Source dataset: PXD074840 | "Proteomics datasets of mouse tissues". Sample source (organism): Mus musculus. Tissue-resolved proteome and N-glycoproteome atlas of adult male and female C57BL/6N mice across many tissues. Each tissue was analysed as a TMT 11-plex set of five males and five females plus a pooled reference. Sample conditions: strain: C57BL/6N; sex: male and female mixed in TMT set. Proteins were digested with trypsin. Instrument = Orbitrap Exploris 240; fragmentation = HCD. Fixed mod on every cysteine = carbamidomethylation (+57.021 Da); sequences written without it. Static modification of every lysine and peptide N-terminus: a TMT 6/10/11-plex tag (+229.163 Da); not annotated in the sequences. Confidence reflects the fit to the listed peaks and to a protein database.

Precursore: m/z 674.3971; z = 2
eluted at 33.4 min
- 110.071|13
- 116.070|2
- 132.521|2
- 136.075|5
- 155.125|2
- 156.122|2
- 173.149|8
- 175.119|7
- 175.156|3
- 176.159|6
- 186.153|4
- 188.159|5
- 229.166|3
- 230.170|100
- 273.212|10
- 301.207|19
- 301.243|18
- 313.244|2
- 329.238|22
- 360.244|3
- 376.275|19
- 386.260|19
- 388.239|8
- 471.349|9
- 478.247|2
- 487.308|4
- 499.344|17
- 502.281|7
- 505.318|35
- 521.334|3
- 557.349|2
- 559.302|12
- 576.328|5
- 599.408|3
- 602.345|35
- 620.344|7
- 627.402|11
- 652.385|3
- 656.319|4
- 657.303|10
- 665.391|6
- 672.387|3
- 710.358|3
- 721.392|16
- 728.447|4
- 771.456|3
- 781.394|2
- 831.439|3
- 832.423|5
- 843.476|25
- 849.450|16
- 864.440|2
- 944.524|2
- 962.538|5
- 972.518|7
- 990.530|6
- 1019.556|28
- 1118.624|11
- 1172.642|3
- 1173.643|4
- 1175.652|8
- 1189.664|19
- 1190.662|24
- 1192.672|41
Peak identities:
* 376.275 = y1 +K
* 505.318 = y2 +E
* 620.344 = y3 +D
* 721.392 = y4 +T
* 849.450 = y5 +Q
* 962.538 = y6 +I
* 1019.556 = y7 +G
* 329.238 = b1 +V
* 386.260 = b2 +G
* 499.344 = b3 +I
* 627.402 = b4 +Q
* 728.447 = b5 +T
* 843.476 = b6 +D
* 972.518 = b7 +E
* 487.308 = y2-H2O
* 831.439 = y5-H2O
* 832.423 = y5-NH3
* 944.524 = y6-H2O
* 301.243 = a1
* 471.349 = a3
* 599.408 = a4
* 665.391 = p-H2O^2
* 230.170 = tag ion
What it could be:
1) VGIQTDEK, 0.99
Mass error: -1.1 ppm; Bond coverage: 7 of 7; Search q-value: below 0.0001; Protein: Glutathione reductase, mitochondrial (Gsr, P47791); Position in protein: 325-332; Residues whose order the peaks leave open: none